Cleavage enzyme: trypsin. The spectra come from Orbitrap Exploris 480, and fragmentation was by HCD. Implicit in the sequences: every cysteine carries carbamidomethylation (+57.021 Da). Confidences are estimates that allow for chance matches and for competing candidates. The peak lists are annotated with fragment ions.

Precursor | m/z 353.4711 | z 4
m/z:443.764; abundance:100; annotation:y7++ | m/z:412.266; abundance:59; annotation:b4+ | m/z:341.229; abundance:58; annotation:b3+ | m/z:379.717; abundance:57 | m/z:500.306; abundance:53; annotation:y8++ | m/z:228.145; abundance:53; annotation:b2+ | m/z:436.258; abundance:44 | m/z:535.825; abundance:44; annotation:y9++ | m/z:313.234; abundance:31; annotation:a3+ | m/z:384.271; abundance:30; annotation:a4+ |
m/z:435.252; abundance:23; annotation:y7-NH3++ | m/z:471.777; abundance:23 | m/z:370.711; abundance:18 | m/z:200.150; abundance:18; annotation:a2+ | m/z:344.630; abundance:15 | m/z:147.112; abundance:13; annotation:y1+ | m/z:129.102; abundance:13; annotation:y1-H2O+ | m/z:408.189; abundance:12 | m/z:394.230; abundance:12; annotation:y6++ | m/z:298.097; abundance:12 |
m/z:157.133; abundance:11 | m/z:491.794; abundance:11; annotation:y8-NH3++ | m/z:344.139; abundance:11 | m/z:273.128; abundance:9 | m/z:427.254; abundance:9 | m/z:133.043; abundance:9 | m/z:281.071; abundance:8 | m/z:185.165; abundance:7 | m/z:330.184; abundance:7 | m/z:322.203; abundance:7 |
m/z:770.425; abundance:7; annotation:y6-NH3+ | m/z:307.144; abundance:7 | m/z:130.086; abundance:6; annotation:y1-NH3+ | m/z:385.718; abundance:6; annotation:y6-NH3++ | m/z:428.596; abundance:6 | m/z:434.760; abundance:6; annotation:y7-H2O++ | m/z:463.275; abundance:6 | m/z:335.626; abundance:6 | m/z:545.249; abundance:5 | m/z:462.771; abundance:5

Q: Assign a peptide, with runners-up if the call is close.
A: RALAIVNRVRDK - 99%

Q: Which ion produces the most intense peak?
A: It is y7++ at m/z 443.764: the last 7 residues (VNRVRDK), charge 2+.

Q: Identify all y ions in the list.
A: y1, y6, y7, y8 and y9.